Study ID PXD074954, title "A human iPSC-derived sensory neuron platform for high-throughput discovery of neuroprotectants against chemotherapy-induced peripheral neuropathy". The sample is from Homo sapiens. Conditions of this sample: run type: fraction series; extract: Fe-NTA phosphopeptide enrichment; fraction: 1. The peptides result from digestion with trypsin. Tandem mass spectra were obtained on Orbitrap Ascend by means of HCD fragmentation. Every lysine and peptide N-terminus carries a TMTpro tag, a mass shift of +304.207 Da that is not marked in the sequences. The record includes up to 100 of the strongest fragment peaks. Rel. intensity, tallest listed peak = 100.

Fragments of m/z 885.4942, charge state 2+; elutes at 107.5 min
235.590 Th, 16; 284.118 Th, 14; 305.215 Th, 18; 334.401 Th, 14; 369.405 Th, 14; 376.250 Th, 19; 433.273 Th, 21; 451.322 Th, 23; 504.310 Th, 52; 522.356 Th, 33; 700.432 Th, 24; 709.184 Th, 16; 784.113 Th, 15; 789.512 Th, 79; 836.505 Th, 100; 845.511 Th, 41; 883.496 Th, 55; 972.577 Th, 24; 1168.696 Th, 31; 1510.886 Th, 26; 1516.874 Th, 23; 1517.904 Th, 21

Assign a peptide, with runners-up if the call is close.
AGAPVGGS(+79.97)PGLAK (prob. 99%)

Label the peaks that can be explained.
451.322,y1
522.356,y2
789.512,y5
376.250,b1
433.273,b2
504.310,b3
700.432,b5
972.577,y8-H3PO4
1168.696,y10-H3PO4
883.496,b8-H3PO4
836.505,parent-H3PO4²⁺
305.215,cleaved tag

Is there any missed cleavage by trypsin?
The peptide contains none.

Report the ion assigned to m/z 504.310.
m/z 504.310 corresponds to b3, i.e. the first 3 residues (AGA), charge 1+.